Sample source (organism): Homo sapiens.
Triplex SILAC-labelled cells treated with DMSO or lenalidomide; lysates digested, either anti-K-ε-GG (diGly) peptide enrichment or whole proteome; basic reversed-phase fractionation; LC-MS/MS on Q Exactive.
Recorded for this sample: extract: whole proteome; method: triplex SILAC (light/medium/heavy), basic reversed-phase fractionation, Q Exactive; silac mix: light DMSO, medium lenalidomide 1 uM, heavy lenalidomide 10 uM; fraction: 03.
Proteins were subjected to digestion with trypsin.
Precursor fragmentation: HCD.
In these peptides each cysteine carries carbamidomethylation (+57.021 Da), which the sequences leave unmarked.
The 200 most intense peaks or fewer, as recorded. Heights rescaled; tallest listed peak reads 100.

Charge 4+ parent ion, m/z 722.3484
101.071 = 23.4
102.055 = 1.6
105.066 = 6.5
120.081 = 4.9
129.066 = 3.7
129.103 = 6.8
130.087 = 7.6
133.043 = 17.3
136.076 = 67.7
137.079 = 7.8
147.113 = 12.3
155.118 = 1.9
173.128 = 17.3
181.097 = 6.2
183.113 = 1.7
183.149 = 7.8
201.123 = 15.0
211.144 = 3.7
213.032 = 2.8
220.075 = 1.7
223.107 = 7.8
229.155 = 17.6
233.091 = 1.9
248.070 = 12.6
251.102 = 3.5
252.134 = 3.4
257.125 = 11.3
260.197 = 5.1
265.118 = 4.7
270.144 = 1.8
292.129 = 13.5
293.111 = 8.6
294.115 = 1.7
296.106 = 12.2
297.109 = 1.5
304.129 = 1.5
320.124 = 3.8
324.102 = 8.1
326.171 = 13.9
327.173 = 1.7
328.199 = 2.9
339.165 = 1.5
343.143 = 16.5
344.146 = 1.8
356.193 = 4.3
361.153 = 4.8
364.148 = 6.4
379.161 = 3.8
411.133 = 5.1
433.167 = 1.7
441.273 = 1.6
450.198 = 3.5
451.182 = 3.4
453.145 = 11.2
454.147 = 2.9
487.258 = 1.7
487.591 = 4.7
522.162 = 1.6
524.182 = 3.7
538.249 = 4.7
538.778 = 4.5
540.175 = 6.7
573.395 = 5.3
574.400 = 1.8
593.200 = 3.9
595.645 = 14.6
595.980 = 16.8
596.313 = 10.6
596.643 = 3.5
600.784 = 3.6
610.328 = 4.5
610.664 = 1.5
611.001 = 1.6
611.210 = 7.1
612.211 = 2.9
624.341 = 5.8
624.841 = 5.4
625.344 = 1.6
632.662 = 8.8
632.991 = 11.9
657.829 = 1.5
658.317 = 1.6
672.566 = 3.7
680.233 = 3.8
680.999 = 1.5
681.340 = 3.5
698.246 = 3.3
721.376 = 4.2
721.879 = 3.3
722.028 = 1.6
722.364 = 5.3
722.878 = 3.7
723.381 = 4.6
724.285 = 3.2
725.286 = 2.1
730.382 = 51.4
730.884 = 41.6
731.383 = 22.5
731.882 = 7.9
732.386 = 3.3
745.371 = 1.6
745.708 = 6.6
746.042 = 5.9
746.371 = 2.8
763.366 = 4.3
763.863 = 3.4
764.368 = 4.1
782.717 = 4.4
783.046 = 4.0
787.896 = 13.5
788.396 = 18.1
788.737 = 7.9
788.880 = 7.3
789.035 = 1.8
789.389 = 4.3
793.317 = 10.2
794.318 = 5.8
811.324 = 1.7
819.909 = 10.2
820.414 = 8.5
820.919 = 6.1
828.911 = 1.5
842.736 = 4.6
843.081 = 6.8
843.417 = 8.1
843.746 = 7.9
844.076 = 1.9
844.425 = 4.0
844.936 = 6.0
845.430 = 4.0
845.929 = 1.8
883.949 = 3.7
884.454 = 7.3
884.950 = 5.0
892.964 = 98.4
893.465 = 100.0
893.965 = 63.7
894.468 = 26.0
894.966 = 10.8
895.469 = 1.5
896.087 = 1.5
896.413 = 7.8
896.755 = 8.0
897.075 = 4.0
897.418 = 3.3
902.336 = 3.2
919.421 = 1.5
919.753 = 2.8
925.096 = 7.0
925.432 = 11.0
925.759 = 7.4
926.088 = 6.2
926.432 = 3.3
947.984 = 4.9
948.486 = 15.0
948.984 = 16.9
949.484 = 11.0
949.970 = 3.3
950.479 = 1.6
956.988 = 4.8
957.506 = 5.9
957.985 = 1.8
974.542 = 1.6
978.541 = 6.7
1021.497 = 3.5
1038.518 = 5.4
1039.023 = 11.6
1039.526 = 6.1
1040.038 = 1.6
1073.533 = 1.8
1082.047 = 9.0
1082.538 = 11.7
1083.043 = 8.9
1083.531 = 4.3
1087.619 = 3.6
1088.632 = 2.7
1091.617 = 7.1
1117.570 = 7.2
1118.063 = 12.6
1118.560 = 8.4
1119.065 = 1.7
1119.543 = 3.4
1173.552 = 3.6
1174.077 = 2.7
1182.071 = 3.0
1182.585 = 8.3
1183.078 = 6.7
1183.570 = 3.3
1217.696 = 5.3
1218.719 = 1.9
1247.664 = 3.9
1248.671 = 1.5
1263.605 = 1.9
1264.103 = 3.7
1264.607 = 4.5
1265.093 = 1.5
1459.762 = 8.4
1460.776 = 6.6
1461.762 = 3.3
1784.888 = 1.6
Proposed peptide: ISCYEASYQPLDPDKCDRDLSLIK [0.99]
Mods: only the fixed ones
Elemental formula: C124H196N32O43S2
Precursor error: +2.4 ppm
Intensity explained: 72%
Source protein: 6-phosphofructo-2-kinase/fructose-2,6-bisphosphatase 3 (PFKFB3, Q16875)
Position in protein: 191-214
Precursor neutral mass: 2885.364 Da
Residues the ladder does not order: P10-L11, P13-D14, K15-D19, L20-L22
Fragment annotation: 147.11 is y1; 260.20 is y2; 573.40 is y5; 1247.66 is y10; 624.34 is y10(2+); 1459.76 is y12; 730.38 is y12(2+); 487.26 is y12(3+); 787.90 is y13(2+); 1784.89 is y15; 892.96 is y15(2+); 595.65 is y15(3+); 956.99 is y16(2+); 1038.52 is y17(2+); 1082.05 is y18(2+); 1117.57 is y19(2+); 745.37 is y19(3+); 1182.07 is y20(2+); 788.40 is y20(3+); 1263.61 is y21(2+); 842.74 is y21(3+); 896.09 is y22(3+); 925.10 is y23(3+); 201.12 is b2; 361.15 is b3; 724.29 is b6; 811.32 is b7; 129.10 is y1-18; 130.09 is y1-17; 883.95 is y15-18(2+); 884.45 is y15-17(2+); 947.98 is y16-18(2+); 948.49 is y16-17(2+); 1073.53 is y18-17(2+); 1173.55 is y20-17(2+); 183.11 is b2-18; 343.14 is b3-18; 793.32 is b7-18; 173.13 is a2; 183.15 is internal-PL-28; 211.14 is internal-PL; 220.08 is internal-SC-28; 223.11 is internal-SY-28; 233.09 is internal-SY-18; 248.07 is internal-SC; 251.10 is internal-SY; 265.12 is internal-YE-28; 292.13 is internal-YQ; 293.11 is internal-YE; 296.11 is internal-CY-28; 324.10 is internal-CY; 326.17 is internal-PLD; 364.15 is internal-YEA; 379.16 is internal-SYQ; 411.13 is internal-SCY; 450.20 is internal-ASYQ; 451.18 is internal-YEAS; 453.15 is internal-CYE; 524.18 is internal-CYEA; 538.25 is internal-PLDPD; 540.18 is internal-SCYE; 101.07 is Q immonium; 102.06 is E immonium; 133.04 is C(cam) immonium; 136.08 is Y immonium; 137.08 is Y immonium iso1; 294.12 is internal-YE iso1; 297.11 is internal-CY-28 iso1; 327.17 is internal-PLD iso1; 344.15 is b3-18 iso1; 454.15 is internal-CYE iso1; 574.40 is y5 iso1; 595.98 is y15(3+) iso1; 596.31 is y15(3+) iso2; 596.64 is y15(3+) iso3; 624.84 is y10(2+) iso1; 625.34 is y10(2+) iso2; 725.29 is b6 iso1; 730.88 is y12(2+) iso1; 731.38 is y12(2+) iso2; 731.88 is y12(2+) iso3; 788.74 is y20(3+) iso1; 794.32 is b7-18 iso1; 884.95 is y15-17(2+) iso1; 893.47 is y15(2+) iso1; 893.97 is y15(2+) iso2; 894.47 is y15(2+) iso3; 925.43 is y23(3+) iso1; 925.76 is y23(3+) iso2; 926.09 is y23(3+) iso3; 948.98 is y16-17(2+) iso1; 949.48 is y16-17(2+) iso2; 1039.02 is y17(2+) iso1; 1039.53 is y17(2+) iso2; 1118.06 is y19(2+) iso1; 1118.56 is y19(2+) iso2; 1119.07 is y19(2+) iso3; 1248.67 is y10 iso1; 1264.10 is y21(2+) iso1; 1264.61 is y21(2+) iso2; 1460.78 is y12 iso1